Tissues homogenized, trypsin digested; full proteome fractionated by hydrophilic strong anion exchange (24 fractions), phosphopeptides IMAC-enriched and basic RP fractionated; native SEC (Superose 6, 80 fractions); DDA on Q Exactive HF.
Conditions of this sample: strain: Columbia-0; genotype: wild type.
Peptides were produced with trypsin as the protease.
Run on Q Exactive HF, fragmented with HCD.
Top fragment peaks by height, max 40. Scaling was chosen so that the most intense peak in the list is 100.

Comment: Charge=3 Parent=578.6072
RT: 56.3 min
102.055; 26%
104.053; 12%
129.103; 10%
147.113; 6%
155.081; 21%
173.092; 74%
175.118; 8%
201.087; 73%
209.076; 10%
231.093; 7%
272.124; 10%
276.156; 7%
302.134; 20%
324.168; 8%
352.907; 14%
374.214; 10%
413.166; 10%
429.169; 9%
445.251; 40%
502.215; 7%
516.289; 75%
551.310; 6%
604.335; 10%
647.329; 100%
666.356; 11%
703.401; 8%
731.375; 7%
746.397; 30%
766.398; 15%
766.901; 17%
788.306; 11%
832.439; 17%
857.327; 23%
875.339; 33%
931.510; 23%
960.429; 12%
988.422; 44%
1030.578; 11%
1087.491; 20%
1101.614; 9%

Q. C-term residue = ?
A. Arginine, i.e. R.

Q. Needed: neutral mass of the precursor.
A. (m/z − 1.00728) × 3 = 1732.800 Da.

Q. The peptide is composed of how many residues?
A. Its length is 15 residues.

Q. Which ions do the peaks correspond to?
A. 175.118 y1 +R, 374.214 y3 +QA, 445.251 y4 +A, 516.289 y5 +A, 647.329 y6 +M, 324.168 y6^2, 746.397 y7 +V, 788.306 b6, 875.339 b7 +S, 988.422 b8 +L, 1087.491 b9 +V, 857.327 b7-18, 429.169 b7-18^2, 102.055 a1, 960.429 a8, 104.053 Imm-M

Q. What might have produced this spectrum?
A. EREDEESLVMAAQAR
ID confidence: 99%
Probably mixed in: AEAETEAVVEVAKEEK [z=3] - 147.113 y1, 201.087 b2, 272.124 b3, 276.156 y2, 502.215 b5, 703.401 y6, 832.439 y7, 931.510 y8, 1030.578 y9, 1101.614 y10